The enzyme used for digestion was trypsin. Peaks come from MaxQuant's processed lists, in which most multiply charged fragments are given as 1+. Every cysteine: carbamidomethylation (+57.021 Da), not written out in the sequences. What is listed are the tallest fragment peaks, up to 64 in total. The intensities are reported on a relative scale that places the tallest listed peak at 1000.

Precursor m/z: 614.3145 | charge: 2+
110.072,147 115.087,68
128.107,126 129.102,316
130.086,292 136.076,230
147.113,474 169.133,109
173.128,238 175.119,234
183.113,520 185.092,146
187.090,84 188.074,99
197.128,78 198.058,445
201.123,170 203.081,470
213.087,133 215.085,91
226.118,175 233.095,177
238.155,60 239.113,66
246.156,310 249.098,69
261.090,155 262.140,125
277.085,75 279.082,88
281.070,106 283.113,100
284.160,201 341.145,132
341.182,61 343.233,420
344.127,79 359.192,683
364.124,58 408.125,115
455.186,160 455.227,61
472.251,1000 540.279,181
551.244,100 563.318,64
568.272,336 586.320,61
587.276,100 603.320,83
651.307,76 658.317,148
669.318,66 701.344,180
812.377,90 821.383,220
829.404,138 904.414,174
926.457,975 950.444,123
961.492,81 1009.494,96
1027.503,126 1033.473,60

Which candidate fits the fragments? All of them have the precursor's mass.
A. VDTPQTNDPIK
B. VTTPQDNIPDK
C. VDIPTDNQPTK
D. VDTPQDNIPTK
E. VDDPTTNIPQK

B fits best.

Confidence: near certain, 99%
What each peak is:
926.457 → y8
359.192 → y3
183.113 → b2-H2O
147.113 → y1
568.272 → int(PQDNI)
129.102 → y1-H2O
130.086 → y1-NH3
173.128 → a2
284.160 → b3-H2O
701.344 → y6
201.123 → b2
455.186 → int(PQDN)
829.404 → y7
341.145 → int(PQD)
1027.503 → y9
262.140 → y2
1009.494 → y9-H2O
812.377 → y7-NH3
586.320 → y5
341.182 → y3-H2O